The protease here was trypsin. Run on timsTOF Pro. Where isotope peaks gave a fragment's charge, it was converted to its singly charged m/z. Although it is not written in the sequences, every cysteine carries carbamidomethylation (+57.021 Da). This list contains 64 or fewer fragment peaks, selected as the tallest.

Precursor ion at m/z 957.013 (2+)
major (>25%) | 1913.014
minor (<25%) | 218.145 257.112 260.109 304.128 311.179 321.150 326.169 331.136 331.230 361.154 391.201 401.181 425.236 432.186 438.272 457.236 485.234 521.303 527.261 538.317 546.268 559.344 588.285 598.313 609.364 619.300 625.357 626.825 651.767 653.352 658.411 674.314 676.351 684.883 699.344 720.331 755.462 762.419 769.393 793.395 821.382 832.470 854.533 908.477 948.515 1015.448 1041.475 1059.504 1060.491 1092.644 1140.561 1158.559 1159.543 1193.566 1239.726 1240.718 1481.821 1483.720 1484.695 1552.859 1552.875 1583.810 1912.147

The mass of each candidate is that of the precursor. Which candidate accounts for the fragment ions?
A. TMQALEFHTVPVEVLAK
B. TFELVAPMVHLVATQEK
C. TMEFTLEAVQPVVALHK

Answer: A

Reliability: 99%
Annotation: 1913.014 is p; 755.462 is y(7); 432.186 is b(4); 1092.644 is y(10); 674.314 is b(6); 1158.559 is b(10); 854.533 is y(8); 361.154 is b(3); 326.169 is internal PVE; 658.411 is y(6); 1552.875 is y(14); 1140.561 is b(10)-H2O; 331.230 is y(3); 1483.720 is b(13); 1059.504 is b(9); 527.261 is b(5)-H2O; 832.470 is y(15)-NH3²⁺; 1041.475 is b(9)-H2O; 1481.821 is y(13); 609.364 is internal PVEVLA; 684.883 is y(12)²⁺; 425.236 is internal VPVE; 538.317 is y(10)-NH3²⁺; 619.300 is b(11)-H2O²⁺; 821.382 is b(7); 793.395 is a(7); 559.344 is y(5); 1239.726 is y(11); 948.515 is p-NH3²⁺